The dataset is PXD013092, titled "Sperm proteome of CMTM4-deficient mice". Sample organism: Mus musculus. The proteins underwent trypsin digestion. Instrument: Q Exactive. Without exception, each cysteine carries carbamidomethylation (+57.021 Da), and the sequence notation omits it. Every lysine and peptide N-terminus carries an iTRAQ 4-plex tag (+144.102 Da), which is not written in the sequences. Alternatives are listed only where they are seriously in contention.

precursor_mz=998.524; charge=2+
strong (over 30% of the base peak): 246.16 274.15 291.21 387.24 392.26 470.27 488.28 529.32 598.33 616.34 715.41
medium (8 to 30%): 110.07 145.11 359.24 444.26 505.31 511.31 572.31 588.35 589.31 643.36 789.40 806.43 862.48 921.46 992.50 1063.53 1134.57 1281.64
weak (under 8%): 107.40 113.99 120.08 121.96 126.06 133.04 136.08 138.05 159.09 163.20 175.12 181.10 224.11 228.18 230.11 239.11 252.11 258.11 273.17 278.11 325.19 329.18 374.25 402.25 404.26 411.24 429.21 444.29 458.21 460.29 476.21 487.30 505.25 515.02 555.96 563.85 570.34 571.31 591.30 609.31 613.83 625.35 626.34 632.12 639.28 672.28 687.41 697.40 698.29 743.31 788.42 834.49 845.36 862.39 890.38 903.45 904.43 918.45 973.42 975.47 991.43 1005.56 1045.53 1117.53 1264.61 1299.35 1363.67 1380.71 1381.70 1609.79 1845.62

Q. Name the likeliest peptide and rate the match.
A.
1. EITQVFAAADYNHTK, confident, 99%

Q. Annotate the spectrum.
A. 291.21 -> y1; 392.26 -> y2; 529.32 -> y3; 643.36 -> y4; 806.43 -> y5; 921.46 -> y6; 992.50 -> y7; 1063.53 -> y8; 1134.57 -> y9; 1281.64 -> y10; 1380.71 -> y11; 274.15 -> b1; 387.24 -> b2; 488.28 -> b3; 616.34 -> b4; 715.41 -> b5; 862.48 -> b6; 374.25 -> y2-H2O; 511.31 -> y3-H2O; 625.35 -> y4-H2O; 626.34 -> y4-NH3; 788.42 -> y5-H2O; 789.40 -> y5-NH3; 903.45 -> y6-H2O; 904.43 -> y6-NH3; 975.47 -> y7-NH3; 1045.53 -> y8-H2O; 1117.53 -> y9-NH3; 1264.61 -> y10-NH3; 1363.67 -> y11-NH3; 470.27 -> b3-H2O; 598.33 -> b4-H2O; 697.40 -> b5-H2O; 246.16 -> a1; 359.24 -> a2; 460.29 -> a3; 588.35 -> a4; 687.41 -> a5; 834.49 -> a6; 224.11 -> int. NH-CO; 230.11 -> int. TQ; 239.11 -> int. HT; 252.11 -> int. NH; 258.11 -> int. AAD; 329.18 -> int. TQV; 110.07 -> imm. H; 120.08 -> imm. F; 136.08 -> imm. Y; 145.11 -> whole tag

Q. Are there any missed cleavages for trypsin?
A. No.

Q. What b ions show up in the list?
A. b1, b2, b3, b4, b5 and b6.

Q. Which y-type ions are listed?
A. y1, y2, y3, y4, y5, y6, y7, y8, y9, y10 and y11.